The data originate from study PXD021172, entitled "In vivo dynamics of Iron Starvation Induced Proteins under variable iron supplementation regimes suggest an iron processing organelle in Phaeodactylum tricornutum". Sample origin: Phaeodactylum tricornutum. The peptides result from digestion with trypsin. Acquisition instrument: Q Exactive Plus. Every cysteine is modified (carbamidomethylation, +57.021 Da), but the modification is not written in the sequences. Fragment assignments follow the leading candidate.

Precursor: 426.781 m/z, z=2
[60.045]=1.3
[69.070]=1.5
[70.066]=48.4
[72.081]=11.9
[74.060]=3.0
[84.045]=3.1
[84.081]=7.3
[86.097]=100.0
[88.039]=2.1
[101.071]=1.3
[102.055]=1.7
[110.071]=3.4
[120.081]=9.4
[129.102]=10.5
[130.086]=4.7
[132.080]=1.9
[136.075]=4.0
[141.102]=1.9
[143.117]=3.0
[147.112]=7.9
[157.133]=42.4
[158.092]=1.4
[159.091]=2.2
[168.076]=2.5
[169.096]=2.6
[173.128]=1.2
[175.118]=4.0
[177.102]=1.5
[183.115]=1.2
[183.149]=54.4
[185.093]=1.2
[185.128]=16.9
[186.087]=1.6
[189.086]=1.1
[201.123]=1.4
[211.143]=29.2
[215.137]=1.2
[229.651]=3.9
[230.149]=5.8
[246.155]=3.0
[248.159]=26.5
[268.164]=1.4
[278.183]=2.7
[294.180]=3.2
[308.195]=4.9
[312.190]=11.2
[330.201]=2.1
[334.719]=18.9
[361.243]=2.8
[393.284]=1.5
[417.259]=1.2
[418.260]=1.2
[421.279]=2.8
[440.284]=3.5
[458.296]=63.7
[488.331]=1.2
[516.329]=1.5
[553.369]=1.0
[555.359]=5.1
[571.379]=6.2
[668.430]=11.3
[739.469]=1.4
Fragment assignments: 147.112 -> y1; 248.159 -> y2; 361.243 -> y3; 458.296 -> y4; 229.651 -> y4²⁺; 571.379 -> y5; 668.430 -> y6; 334.719 -> y6²⁺; 739.469 -> y7; 185.128 -> b2; 129.102 -> y1-H2O; 130.086 -> y1-NH3; 230.149 -> y2-H2O; 440.284 -> y4-H2O; 553.369 -> y5-H2O; 157.133 -> a2; 141.102 -> internal AP-CO; 169.096 -> internal AP; 183.149 -> internal PL-CO; 211.143 -> internal PL; 215.137 -> internal IT; 294.180 -> internal PIT-H2O; 308.195 -> internal PLP; 312.190 -> internal PIT; 421.279 -> internal PLPI; 70.066 -> P immonium; 74.060 -> T immonium; 84.081 -> K-NH3 immonium; 86.097 -> L/I immonium
Plausible peptides:
1. LAPLPITK (confident)
Modifications: none
Molecular formula: C41H73N9O10
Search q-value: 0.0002
Protein: ABC transporter domain-containing protein (PTTT1_LOCUS16744, A0A8J9X2W3)
Position in protein: 104-111
Organism: Phaeodactylum tricornutum
Neutral mass: 851.547 Da